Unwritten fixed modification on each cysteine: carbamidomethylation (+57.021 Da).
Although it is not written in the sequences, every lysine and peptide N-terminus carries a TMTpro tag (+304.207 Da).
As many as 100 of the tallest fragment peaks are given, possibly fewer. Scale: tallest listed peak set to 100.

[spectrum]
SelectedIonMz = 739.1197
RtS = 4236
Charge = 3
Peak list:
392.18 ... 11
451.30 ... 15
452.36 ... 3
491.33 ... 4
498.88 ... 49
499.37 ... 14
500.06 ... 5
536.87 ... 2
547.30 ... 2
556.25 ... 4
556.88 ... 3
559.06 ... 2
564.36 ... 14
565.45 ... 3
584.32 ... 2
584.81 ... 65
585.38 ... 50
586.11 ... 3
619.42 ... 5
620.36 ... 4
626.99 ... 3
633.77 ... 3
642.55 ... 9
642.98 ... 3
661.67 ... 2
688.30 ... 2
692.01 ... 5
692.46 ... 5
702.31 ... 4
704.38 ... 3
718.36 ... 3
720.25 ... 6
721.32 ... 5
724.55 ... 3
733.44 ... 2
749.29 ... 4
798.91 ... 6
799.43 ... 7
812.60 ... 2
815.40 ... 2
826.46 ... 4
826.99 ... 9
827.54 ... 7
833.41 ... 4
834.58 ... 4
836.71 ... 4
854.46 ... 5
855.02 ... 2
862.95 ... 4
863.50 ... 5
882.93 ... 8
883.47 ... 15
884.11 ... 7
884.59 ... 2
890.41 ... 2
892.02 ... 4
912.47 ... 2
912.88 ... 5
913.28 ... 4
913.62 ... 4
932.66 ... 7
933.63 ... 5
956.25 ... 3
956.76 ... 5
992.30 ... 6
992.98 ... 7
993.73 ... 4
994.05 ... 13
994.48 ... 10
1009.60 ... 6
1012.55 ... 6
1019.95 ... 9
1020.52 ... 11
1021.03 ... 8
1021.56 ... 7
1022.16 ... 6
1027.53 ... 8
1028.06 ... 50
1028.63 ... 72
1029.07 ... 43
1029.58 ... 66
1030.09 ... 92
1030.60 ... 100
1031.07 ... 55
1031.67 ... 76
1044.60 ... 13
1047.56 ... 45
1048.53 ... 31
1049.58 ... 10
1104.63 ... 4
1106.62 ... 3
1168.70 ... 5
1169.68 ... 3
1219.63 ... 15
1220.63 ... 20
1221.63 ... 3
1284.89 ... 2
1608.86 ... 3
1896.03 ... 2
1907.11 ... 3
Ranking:
- SVQTLVDGDKLK, probability 99%
Modified residues: only the fixed ones | Intensity explained: 26% | Bonds covered: 10 of 11 | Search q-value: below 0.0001 | Source protein: Triosephosphate isomerase (tpiA, A0A291Q5X7) | Position in protein: 56-67 | Observed mass: 2214.337 Da
Labelled peaks:
392.18,b1
451.30,y1
452.36,y1 M+1
491.33,b2
498.88,y3²⁺
564.36,y2
565.45,y2 M+1
584.81,y5²⁺
619.42,b3
642.55,y6²⁺
692.01,y7²⁺
798.91,y9²⁺
826.46,b10²⁺
833.41,b5
862.95,y10²⁺
883.47,b11²⁺
912.47,y11²⁺
932.66,b6
933.63,b6 M+1
1047.56,b7
1048.53,b7 M+1
1104.63,b8
1168.70,y5
1169.68,y5 M+1
1219.63,b9

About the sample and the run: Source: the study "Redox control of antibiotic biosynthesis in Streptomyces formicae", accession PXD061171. This one is from Streptomyces formicae. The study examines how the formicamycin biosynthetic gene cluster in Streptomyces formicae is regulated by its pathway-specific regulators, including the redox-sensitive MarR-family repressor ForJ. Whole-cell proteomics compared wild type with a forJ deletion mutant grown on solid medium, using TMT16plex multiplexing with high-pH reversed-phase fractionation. Conditions of this sample: material: whole-cell biomass; medium: SFM agar; time: 5 days growth. Digestion of the proteins employed trypsin. Mass spectrometer Orbitrap Eclipse, fragmentation CID. Fragment m/z values are accurate only to about 0.5.